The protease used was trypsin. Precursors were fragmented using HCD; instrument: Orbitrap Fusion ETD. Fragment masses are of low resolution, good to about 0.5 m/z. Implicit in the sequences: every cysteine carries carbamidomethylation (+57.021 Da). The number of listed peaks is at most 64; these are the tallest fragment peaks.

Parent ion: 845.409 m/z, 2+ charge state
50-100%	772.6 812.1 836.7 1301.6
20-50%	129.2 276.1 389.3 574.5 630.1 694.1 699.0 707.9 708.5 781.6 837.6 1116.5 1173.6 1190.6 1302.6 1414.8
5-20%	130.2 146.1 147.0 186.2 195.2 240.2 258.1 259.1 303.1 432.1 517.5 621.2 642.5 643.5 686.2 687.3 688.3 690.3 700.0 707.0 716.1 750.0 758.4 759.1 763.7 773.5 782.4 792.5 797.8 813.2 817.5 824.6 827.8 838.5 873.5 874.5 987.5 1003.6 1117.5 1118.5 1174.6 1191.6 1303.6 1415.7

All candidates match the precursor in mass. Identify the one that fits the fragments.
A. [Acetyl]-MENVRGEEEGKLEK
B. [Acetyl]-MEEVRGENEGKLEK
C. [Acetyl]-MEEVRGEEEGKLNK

[Acetyl]-MEEVRGENEGKLEK, candidate B.

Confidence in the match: 99%
Annotation: y1 147.0 | y2 276.1 | y3 389.3 | y4 517.5 | y5 574.5 | y7 817.5 | y9 1003.6 | y11++ 630.1 | y13++ 759.1 | b2 303.1 | b3 432.1 | b5 687.3 | b7 873.5 | b8 987.5 | b9 1116.5 | b10 1173.6 | b11 1301.6 | b12 1414.8 | b12++ 707.9 | b13++ 772.6 | y1-H2O 129.2 | y13-H2O++ 750.0 | a1 146.1 | p-H2O++ 836.7 | b5 iso1 688.3 | b7 iso1 874.5 | b9 iso1 1117.5 | b10 iso1 1174.6 | b11 iso1 1302.6 | b12 iso1 1415.7